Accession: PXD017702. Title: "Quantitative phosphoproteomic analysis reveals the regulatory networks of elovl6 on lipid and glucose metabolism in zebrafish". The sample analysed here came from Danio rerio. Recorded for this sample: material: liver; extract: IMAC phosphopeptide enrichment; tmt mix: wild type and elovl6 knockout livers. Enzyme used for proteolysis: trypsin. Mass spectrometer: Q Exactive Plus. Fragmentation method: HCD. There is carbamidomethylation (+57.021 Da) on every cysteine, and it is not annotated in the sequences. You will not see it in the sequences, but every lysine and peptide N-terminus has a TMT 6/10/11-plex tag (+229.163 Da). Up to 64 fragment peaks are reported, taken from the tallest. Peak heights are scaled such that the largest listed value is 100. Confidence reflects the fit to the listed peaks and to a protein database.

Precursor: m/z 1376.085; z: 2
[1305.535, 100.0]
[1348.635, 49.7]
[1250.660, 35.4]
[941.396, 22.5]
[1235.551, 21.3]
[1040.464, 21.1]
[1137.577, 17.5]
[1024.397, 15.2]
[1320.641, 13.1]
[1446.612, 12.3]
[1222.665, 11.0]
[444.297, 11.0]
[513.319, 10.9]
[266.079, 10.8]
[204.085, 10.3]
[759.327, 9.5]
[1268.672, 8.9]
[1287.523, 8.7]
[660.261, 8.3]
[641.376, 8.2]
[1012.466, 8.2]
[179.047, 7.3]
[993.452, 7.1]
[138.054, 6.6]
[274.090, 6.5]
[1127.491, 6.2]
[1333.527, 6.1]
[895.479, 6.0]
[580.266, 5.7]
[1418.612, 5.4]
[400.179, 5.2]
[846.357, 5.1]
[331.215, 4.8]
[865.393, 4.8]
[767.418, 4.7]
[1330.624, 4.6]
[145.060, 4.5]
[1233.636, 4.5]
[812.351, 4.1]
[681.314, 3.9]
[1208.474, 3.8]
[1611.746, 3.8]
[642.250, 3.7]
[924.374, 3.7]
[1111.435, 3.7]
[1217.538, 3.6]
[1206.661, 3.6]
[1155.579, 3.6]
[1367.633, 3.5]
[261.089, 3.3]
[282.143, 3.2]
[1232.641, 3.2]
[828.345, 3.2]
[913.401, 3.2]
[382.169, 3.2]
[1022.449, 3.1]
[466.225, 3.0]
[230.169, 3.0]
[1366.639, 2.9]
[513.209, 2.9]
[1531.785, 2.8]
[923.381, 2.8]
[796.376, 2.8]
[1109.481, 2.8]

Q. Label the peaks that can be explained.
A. 179.05 [y1], 266.08 [y2], 1024.40 [y9], 1111.44 [y10], 1208.47 [y11], 1305.54 [y12], 1418.61 [y13], 331.22 [b1], 444.30 [b2], 796.38 [b5], 1333.53 [b10], 1446.61 [b11], 1287.52 [y12-H2O], 513.32 [b3-H3PO4], 641.38 [b4-H3PO4], 865.39 [b6-H3PO4], 993.45 [b7-H3PO4], 1235.55 [b10-H3PO4], 1348.64 [b11-H3PO4], 261.09 [int. ME], 282.14 [int. PPS], 400.18 [int. PSNT], 466.23 [int. PPSPS], 580.27 [int. PPSPSN], 660.26 [int. PSNTME], 230.17 [tag ion]

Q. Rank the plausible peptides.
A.
- TLS[Phospho]QGS[Phospho]QGGQLPPSPSNTMEVSC (99%)